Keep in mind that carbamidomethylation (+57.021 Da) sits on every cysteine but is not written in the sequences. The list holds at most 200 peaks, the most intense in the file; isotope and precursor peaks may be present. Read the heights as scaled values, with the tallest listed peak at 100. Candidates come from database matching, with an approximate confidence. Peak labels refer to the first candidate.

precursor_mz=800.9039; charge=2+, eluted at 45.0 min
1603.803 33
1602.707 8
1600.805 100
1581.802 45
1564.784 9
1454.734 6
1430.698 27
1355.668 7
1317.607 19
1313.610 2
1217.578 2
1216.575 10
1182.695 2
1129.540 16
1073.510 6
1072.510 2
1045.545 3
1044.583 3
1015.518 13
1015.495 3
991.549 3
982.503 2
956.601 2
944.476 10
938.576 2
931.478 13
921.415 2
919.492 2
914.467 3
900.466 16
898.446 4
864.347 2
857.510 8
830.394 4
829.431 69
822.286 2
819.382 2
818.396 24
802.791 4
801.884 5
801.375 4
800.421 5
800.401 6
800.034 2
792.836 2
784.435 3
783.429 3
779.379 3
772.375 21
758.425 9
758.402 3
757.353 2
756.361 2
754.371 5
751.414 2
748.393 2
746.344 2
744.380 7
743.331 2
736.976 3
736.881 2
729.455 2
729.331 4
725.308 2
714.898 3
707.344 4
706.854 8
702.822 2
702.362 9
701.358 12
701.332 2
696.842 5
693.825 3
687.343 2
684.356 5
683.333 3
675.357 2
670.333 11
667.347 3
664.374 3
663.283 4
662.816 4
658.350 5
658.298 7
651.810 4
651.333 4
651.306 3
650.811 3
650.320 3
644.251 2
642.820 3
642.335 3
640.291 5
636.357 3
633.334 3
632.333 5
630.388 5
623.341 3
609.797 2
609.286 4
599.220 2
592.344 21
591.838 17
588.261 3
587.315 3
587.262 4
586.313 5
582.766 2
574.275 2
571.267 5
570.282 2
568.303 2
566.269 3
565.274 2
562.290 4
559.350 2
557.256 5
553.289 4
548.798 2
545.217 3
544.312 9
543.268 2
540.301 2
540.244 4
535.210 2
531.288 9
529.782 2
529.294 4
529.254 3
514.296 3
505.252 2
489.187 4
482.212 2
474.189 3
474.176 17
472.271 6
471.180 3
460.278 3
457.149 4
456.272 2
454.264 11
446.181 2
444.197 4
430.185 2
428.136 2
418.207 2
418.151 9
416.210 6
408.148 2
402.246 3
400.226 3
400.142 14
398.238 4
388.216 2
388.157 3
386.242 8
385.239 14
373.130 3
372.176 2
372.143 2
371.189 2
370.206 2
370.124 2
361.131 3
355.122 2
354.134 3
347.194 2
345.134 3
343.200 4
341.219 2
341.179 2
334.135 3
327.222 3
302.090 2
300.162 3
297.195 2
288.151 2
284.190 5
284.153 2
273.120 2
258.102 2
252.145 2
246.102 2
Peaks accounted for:
- y(5), 544.312
- y(6) +M, 675.357
- y(8) +PG, 829.431
- y(9) +A, 900.466
- y(10) +D, 1015.495
- y(11) +G, 1072.510
- y(12) +G, 1129.540
- y(12) 2+, 565.274
- y(13) +S, 1216.575
- y(14) +T, 1317.607
- y(15) +L, 1430.698
- b(3) +GIL, 284.190
- b(4) +T, 385.239
- b(5) +S, 472.271
- b(6) +G, 529.294
- b(7) +G, 586.313
- b(8) +D, 701.358
- b(9) +A, 772.375
- b(15), 1313.610
- y(14)-NH3 2+, 650.811
- y(15)-H2O 2+, 706.854
- y(15)-NH3 2+, 707.344
- b(5)-H2O, 454.264
- b(7)-H2O, 568.303
- b(8)-H2O, 683.333
- b(9)-H2O, 754.371
- a(9), 744.380
- prec, 1600.805
- int(NAAI), 370.206
- b(4) M+1, 386.242
- b(7) M+1, 587.315
- b(8) M+1, 702.362
- y(13) M+1, 1217.578
Best match: GILTSGGDAPGMNAAIR - 50%; else GLLTSGGDAPGMNAAIR - 50%
These differ only by I and L, which have the same mass.

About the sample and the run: The digesting enzyme was trypsin.